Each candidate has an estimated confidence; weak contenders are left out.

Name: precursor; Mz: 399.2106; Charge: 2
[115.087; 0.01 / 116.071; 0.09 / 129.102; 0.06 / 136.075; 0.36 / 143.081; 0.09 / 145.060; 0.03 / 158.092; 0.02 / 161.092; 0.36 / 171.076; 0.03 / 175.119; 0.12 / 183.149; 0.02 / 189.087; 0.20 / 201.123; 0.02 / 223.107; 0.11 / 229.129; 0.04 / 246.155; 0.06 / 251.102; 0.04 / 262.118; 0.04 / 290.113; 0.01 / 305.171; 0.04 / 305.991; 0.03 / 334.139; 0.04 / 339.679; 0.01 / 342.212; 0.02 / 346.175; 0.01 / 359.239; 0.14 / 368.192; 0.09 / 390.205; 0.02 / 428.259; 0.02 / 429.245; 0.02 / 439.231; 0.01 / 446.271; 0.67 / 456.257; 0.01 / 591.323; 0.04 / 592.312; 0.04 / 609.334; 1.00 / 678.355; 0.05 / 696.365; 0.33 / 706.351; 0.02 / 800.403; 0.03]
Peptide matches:
1) TSYSLAR (prob. 99%)
PTMs: none
Calculated monoisotopic mass: 796.4079 Da
Share of listed intensity explained: 87%
Backbone bonds with an ion: 6 of 6
Taxon: Homo sapiens
Order not fixed by the main ion series: none
Labelled peaks: 609.33 = y5; 446.27 = y4; 136.08 = imm. Y; 161.09 = a2; 696.37 = y6; 189.09 = b2; 359.24 = y3; 175.12 = y1; 223.11 = int(SY-CO); 246.16 = y2; 678.36 = y6-H2O; 251.10 = int(SY); 334.14 = b3-H2O; 229.13 = y2-NH3; 591.32 = y5-H2O; 305.17 = y5(2+); 592.31 = y5-NH3; 171.08 = b2-H2O; 390.21 = precursor-H2O(2+); 342.21 = y3-NH3; 429.25 = y4-NH3; 428.26 = y4-H2O; 158.09 = y1-NH3; 201.12 = int(SL); 339.68 = y6-H2O(2+)

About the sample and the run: The origin of the sample is Homo sapiens. The sample was digested using trypsin. The fragmentation method was HCD.